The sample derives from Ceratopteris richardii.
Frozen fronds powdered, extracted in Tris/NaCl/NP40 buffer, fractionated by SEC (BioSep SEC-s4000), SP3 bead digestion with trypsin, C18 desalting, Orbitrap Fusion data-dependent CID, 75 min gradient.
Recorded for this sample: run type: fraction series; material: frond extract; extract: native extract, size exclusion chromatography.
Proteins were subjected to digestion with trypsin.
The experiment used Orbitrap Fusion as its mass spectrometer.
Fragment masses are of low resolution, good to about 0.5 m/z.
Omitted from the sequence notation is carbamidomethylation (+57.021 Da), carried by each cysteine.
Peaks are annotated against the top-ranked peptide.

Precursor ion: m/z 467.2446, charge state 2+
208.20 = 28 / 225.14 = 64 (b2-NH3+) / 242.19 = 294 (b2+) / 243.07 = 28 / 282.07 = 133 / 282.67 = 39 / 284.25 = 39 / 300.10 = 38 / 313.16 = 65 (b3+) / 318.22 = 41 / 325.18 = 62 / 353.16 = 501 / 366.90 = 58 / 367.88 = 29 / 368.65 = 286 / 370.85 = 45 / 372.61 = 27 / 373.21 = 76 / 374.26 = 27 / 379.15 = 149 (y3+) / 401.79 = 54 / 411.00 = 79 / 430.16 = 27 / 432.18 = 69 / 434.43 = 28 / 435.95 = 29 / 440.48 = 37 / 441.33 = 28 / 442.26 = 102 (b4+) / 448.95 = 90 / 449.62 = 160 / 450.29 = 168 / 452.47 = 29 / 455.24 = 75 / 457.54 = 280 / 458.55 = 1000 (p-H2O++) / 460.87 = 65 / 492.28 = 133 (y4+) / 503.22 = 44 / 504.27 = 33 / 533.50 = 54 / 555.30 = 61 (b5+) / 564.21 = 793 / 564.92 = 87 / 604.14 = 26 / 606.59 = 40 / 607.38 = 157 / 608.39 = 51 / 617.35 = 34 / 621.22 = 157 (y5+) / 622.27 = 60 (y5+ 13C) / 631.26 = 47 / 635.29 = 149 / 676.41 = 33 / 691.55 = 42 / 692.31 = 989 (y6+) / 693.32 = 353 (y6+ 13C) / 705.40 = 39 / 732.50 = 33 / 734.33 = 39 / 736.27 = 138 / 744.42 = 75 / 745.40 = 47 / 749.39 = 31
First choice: LQAEIGM(+15.99)R
Probability: 99%
Cleavages seen: 4 of 7
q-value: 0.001
Source protein: Phosphoribulokinase/uridine kinase domain-containing protein (KP509_07G068000, A0A8T2UFX7)
Species: Ceratopteris richardii
Stretches of unproven order: L1-Q2, G6-R8